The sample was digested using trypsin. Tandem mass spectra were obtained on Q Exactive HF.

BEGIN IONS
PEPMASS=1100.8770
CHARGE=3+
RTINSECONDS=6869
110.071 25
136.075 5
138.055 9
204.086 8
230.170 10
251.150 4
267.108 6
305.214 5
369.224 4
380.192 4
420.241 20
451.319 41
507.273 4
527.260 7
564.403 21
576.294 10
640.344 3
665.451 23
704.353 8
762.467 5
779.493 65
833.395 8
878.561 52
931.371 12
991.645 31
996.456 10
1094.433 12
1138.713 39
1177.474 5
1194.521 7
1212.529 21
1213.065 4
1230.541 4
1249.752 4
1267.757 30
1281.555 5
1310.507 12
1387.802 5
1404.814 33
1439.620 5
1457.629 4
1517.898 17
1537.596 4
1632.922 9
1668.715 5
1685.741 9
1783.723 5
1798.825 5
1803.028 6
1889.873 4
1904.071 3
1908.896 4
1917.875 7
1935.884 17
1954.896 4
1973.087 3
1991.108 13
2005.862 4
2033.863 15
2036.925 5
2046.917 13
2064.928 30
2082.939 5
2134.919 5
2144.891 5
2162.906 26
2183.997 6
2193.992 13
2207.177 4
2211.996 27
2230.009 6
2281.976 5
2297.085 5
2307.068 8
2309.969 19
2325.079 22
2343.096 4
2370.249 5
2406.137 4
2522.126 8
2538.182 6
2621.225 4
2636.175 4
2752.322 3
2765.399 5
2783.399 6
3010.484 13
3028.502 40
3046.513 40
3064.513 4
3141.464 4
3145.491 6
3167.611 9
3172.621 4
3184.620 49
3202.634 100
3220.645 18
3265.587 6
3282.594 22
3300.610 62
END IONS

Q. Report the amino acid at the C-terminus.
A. Lysine [K].

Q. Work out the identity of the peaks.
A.
451.319  y(1)
564.403  y(2)
665.451  y(3)
779.493  y(4)
878.561  y(5)
991.645  y(6)
1138.713  y(7)
1267.757  y(8)
1404.814  y(9)
1517.898  y(10)
1632.922  y(11)
1803.028  y(13)
1904.071  y(14)
1991.108  y(15)
2207.177  y(17)
2370.249  y(18)
420.241  b(1)
507.273  b(2)
931.371  b(5)
1094.433  b(6)
1310.507  b(8)
1783.723  b(13)
2033.863  b(15)
2162.906  b(16)
2309.969  b(17)
2522.126  b(19)
2636.175  b(20)
762.467  y(4)-NH3
1249.752  y(8)-H2O
1973.087  y(15)-H2O
2783.399  y(22)-H3PO4
576.294  b(3)-H3PO4
704.353  b(4)-H3PO4
833.395  b(5)-H3PO4
996.456  b(6)-H3PO4
1177.474  b(7)-H2O
1212.529  b(8)-H3PO4
1457.629  b(11)-H3PO4
1537.596  b(11)-H2O
1685.741  b(13)-H3PO4
1798.825  b(14)-H3PO4
1935.884  b(15)-H3PO4
2064.928  b(16)-H3PO4
2144.891  b(16)-H2O
2211.996  b(17)-H3PO4
2325.079  b(18)-H3PO4
2538.182  b(20)-H3PO4
2752.322  b(22)-H3PO4
2005.862  a(15)
2134.919  a(16)
2281.976  a(17)
3300.610  parent
251.150  internal LH
267.108  internal HE
380.192  internal LHE
527.260  internal LHEF
110.071  immonium H
136.075  immonium Y
305.214  whole tag

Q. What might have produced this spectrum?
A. [+304.2071]-DSS[+79.9663]QEYTDSTGIDLHEFLVNTLK[+304.2071] [98%]